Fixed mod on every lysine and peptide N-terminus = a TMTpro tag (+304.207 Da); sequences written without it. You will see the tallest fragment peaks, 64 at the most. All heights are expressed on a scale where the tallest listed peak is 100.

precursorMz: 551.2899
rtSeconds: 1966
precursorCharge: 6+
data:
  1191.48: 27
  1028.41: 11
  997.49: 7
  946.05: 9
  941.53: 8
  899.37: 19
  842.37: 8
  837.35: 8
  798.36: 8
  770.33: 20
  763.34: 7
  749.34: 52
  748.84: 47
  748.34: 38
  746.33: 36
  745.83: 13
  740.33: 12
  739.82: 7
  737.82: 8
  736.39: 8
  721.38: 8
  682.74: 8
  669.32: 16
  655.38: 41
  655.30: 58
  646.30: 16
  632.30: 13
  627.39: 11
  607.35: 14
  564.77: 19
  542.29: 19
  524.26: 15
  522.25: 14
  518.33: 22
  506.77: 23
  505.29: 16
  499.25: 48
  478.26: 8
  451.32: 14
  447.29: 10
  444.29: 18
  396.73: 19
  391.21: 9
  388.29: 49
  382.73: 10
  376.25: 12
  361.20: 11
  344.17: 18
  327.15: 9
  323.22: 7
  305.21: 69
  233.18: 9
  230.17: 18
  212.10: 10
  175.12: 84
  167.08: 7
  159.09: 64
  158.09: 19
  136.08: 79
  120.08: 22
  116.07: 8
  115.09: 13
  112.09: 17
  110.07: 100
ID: AAAHHYGAQCDKPNKEFMLCR, firm
Modified residues: only the fixed ones; Monoisotopic mass: 3301.7092 Da; Precursor error: -4.1 ppm; Bond coverage: 14 of 20; Taxon: Homo sapiens
Matched peaks: 175.12 y1 | 391.21 y3 | 522.25 y4 | 669.32 y5 | 798.36 y6 | 721.38 y9++ | 376.25 b1 | 447.29 b2 | 518.33 b3 | 655.38 b4 | 396.73 b5++ | 478.26 b6++ | 506.77 b7++ | 542.29 b8++ | 158.09 y1-NH3 | 627.39 a4 | 110.07 H immonium | 112.09 R-NH3 immonium | 120.08 F immonium | 136.08 Y immonium | 305.21 whole tag

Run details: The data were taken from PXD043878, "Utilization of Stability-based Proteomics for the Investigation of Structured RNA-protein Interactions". This one is from Homo sapiens. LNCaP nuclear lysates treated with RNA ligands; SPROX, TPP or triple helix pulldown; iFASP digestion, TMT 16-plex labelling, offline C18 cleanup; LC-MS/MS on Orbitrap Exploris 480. Protein cleavage by trypsin. How were the spectra acquired? On Orbitrap Exploris 480, using HCD.